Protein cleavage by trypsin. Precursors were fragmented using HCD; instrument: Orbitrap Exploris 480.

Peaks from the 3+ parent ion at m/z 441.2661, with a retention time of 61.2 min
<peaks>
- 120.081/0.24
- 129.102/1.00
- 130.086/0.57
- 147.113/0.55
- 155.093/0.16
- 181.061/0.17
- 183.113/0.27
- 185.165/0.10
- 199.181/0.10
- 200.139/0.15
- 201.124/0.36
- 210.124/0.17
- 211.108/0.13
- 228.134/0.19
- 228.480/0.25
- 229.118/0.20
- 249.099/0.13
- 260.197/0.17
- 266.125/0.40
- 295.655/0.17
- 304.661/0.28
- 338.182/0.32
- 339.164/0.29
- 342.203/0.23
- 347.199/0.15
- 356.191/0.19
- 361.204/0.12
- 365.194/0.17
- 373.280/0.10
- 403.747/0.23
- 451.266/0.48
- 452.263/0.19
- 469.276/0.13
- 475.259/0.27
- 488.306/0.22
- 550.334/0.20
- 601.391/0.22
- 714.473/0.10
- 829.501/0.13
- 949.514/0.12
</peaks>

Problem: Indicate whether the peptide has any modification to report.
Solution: None to report.

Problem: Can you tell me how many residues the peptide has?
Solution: 11 residues.

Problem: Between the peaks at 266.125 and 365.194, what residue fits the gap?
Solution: Observed difference: 99.069. Matching residue: valine (V). Residue mass: 99.068.

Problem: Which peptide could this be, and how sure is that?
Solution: HQVKDLLDLIK, probability 0.99

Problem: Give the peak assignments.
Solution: y1-H2O 129.102; y1-NH3 130.086; y1 147.113; b2 266.125; b5(2+) 304.661; b8(2+) 475.259; internal DLL 342.203; y4 488.306; y5 601.391; b3 365.194; b5-H2O(2+) 295.655; y2 260.197; b2-NH3 249.099; y7 829.501; b6(2+) 361.204; b8 949.514; y6 714.473; y3 373.280

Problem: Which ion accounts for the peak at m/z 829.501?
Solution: The peak at m/z 829.501 is assigned to y7, which represents the last 7 residues (DLLDLIK), charge 1+.

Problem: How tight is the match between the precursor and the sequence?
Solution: Compared with the calculated m/z (441.2661), the error amounts to 0.0 ppm.

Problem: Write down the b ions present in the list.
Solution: b2, b3, b5, b6 and b8.